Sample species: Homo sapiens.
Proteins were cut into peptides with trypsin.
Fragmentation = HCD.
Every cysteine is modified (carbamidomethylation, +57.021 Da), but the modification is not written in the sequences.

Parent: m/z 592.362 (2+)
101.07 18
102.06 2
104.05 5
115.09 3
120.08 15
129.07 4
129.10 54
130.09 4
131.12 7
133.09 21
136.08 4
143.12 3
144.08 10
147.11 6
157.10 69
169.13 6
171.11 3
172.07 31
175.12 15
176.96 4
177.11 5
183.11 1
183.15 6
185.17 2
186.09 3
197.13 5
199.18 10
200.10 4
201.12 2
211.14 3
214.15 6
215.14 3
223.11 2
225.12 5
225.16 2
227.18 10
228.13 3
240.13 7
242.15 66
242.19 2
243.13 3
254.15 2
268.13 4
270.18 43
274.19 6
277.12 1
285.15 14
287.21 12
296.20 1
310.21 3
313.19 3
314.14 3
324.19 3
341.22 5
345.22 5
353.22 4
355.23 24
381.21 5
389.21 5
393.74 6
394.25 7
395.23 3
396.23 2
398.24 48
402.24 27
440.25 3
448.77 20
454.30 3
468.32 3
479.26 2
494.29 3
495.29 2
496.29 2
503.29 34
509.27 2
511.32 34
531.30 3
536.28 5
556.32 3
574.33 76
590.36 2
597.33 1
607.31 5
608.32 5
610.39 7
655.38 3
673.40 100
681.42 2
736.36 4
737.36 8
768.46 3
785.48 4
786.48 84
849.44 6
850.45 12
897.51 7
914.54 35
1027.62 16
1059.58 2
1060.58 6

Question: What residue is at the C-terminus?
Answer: It is arginine (R).

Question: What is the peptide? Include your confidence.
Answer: [+43.0058]-ILQLVATGAVR
ID confidence: 0.99

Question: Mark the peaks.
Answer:
mz,ion
101.07,imm Q
129.07,internal GA
129.10,a1
143.12,internal VA-CO
157.10,b1
171.11,internal VA
175.12,y1
214.15,internal LQ-CO
228.13,internal GAV
242.15,internal LQ
242.19,a2
270.18,b2
274.19,y2
341.22,internal QLV
345.22,y3
355.23,internal LQL
381.21,b3-NH3
393.74,y8++
398.24,b3
402.24,y4
448.77,y9-H2O++
454.30,internal LQLV
494.29,b4-NH3
503.29,y5
511.32,b4
556.32,y6-H2O
574.33,y6
610.39,b5
655.38,y7-H2O
673.40,y7
681.42,b6
786.48,y8
897.51,y9-NH3
914.54,y9
1027.62,y10

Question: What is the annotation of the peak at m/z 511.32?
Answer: The ion b4 accounts for m/z 511.32: the first 4 residues (ILQL), charge 1+.

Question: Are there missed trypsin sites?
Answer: No site was missed.